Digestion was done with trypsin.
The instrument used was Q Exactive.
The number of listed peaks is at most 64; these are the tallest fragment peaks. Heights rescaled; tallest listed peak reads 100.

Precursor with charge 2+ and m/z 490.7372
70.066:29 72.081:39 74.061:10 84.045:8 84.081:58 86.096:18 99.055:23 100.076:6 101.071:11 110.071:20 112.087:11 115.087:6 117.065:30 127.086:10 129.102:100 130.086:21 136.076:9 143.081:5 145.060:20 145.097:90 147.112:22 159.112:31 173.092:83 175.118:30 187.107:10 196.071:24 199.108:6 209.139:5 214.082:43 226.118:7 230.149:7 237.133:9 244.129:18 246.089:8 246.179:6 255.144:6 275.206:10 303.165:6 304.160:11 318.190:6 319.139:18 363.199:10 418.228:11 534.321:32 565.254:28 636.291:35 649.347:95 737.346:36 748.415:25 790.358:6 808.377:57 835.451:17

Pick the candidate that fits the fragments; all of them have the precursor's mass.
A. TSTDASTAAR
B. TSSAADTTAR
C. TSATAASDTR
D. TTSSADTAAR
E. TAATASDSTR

TAATASDSTR (E).

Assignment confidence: 0.99
Peak labels: y1 (175.118), y3 (363.199), y5 (565.254), y6 (636.291), y7 (737.346), y8 (808.377), b2 (173.092), b3 (244.129), y8-18 (790.358), b3-18 (226.118), a1 (74.061), a2 (145.097), immonium R-17 (112.087)